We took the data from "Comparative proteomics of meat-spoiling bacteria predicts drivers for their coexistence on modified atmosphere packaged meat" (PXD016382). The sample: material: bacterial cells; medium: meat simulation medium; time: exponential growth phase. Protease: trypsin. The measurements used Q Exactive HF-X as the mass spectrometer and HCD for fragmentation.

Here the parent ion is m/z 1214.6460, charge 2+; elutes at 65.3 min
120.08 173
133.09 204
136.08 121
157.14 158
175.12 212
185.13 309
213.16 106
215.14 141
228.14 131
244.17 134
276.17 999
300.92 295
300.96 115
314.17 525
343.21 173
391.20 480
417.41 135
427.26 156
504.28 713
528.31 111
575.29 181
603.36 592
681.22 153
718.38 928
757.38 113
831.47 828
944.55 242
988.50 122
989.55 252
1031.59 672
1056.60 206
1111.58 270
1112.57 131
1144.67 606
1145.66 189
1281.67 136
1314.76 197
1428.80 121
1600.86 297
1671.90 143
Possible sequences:
1) AIELTNDAGDNGILSILN(deam)VIDTR | 0.99
Mods: deamidation on N18
Precursor error: +11.6 ppm
Share of listed intensity explained: 73%
From protein: Universal stress protein (KII88_08655, A0AB35G1F1)
Organism: Leuconostoc gelidum
Observed mass: 2427.277 Da
Peak assignments:
175.12  y1
276.17  y2
391.20  y3
504.28  y4
603.36  y5
718.38  y6
831.47  y7
944.55  y8
1031.59  y9
1144.67  y10
1314.76  y12
1428.80  y13
1600.86  y15
1671.90  y16
185.13  b2
314.17  b3
427.26  b4
528.31  b5
757.38  b7
157.14  a2
213.16  internal VI
215.14  internal LT